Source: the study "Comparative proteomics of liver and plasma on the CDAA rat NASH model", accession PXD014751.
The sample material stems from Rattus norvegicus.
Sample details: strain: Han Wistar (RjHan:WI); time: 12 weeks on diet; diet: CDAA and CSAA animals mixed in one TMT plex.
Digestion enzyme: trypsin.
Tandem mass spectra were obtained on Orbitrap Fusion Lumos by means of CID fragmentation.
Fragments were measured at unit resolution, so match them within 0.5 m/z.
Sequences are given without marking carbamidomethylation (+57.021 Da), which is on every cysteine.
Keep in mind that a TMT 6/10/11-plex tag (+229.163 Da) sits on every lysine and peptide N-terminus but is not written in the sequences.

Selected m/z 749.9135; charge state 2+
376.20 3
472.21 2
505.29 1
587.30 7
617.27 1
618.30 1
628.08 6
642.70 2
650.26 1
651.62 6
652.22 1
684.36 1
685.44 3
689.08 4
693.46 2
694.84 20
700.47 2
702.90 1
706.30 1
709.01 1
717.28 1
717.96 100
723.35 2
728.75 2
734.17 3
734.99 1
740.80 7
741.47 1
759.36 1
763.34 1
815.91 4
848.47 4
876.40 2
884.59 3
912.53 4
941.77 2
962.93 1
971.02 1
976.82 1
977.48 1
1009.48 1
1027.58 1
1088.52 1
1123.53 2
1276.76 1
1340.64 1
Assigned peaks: 376.20 -> y1 | 505.29 -> y2 | 912.53 -> y5 | 587.30 -> b3 | 1123.53 -> b7 | 740.80 -> parent-H2O++
Peptide call: LEDFM(+15.99)IEK [90%]
Precursor mass error: -2.0 ppm | Intensity explained: 11%